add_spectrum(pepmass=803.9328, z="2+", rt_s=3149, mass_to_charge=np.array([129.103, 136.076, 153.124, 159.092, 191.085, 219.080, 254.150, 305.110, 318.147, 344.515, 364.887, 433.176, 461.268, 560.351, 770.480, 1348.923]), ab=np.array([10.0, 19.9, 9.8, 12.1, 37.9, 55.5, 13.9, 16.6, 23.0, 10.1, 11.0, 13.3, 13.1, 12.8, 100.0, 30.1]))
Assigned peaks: 461.268 [y4] | 560.351 [y5] | 770.480 [y7] | 219.080 [b2] | 318.147 [b3] | 433.176 [b4] | 129.103 [y1-H2O] | 254.150 [b3-CH4SO] | 191.085 [a2] | 136.076 [Y immonium]
Hits:
- M[Oxidation]AVDYQIPLVTNVK: fairly high
Mods: oxidation on M1
Precursor error: +4.6 ppm
Intensity explained: 77%
Protein match: Pyrimidine-specific carbamoyl phosphate synthase-aspartate carbamoyl transferase (SMACR_00930, A0A8S8ZWV7)
Measured neutral mass: 1605.851 Da

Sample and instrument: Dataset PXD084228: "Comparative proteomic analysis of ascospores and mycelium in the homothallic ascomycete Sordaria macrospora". The sample was sourced from Sordaria macrospora. Conditions of this sample: genotype: wild type; medium: SWG medium. Enzyme: trypsin. Acquisition: HCD on Q Exactive HF.